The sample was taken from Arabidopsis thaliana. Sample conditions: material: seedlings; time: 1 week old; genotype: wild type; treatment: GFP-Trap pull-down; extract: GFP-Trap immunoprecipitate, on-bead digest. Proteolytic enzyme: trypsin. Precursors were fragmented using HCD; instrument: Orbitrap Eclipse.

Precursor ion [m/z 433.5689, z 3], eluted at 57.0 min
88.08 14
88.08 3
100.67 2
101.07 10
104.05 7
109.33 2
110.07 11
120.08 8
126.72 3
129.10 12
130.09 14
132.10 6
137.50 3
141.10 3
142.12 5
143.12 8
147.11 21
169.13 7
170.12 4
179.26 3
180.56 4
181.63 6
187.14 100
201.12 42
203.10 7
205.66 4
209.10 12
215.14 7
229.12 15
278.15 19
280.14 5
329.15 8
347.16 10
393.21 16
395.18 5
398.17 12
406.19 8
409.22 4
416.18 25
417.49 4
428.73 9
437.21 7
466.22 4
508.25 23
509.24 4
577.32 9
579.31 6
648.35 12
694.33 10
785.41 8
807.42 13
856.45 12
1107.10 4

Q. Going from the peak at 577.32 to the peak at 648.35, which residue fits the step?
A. Taking the difference yields 71.03, in agreement with alanine (A), residue mass 71.04.

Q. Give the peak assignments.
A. 147.11 y1 +K; 278.15 y2 +M; 577.32 y4 +WI; 648.35 y5 +A; 785.41 y6 +H; 393.21 y6²⁺; 856.45 y7 +A; 428.73 y7²⁺; 215.14 b2 +TI; 129.10 y1-H2O; 130.09 y1-NH3; 187.14 a2; 201.12 int. ID-CO; 209.10 int. AH; 229.12 int. ID; 280.14 int. AHA; 395.18 int. HAW; 437.21 int. DIAH; 466.22 int. AHAW; 104.05 Imm-M; 110.07 Imm-H

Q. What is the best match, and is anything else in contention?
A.
1. TIDIAHAWIMK	0.99

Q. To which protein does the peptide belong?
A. Putative transferase At1g60990, chloroplastic (At1g60990, Q681Y3), residues 163 to 173; number of other genes with the same peptide: 2.

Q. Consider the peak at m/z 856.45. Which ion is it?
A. m/z 856.45: y7, the last 7 residues (AHAWIMK), charge 1+.

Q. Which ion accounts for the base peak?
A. The peak at m/z 187.14 comes from a2, that is, the first 2 residues (TI), charge 1+, minus CO.

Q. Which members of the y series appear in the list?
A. y1, y2, y4, y5, y6 and y7.